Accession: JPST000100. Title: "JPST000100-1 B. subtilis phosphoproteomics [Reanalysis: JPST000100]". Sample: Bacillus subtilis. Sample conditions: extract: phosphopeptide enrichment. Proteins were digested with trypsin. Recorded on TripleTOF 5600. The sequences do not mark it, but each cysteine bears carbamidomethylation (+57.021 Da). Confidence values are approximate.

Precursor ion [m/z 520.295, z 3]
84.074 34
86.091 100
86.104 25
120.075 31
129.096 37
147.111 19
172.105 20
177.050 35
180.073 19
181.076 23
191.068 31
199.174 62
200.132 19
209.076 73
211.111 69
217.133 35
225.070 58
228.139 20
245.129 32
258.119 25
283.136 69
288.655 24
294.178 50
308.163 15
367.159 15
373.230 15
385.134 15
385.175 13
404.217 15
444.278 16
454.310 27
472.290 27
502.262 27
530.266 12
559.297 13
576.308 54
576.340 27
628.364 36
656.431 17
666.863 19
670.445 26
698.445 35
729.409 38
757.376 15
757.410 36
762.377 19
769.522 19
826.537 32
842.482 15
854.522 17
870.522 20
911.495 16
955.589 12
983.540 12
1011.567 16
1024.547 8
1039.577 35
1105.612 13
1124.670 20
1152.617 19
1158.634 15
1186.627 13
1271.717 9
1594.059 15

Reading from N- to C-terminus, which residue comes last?
Lysine, K.

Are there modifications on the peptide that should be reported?
Negative.

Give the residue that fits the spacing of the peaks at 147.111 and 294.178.
The interval measures 147.067 and matches phenylalanine (F), residue mass 147.068.

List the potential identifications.
IIARPFVGEPGQFK
Confidence: very strong
Other possibilities: -

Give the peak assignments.
y1 (147.111); y5^2 (288.655); y2 (294.178); b4 (454.310); y5-NH3 (559.297); y5 (576.308); y12^2 (666.863); b6 (698.445); y7 (762.377); b8 (854.522); b9 (983.540)

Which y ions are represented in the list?
y1, y2, y5, y7 and y12.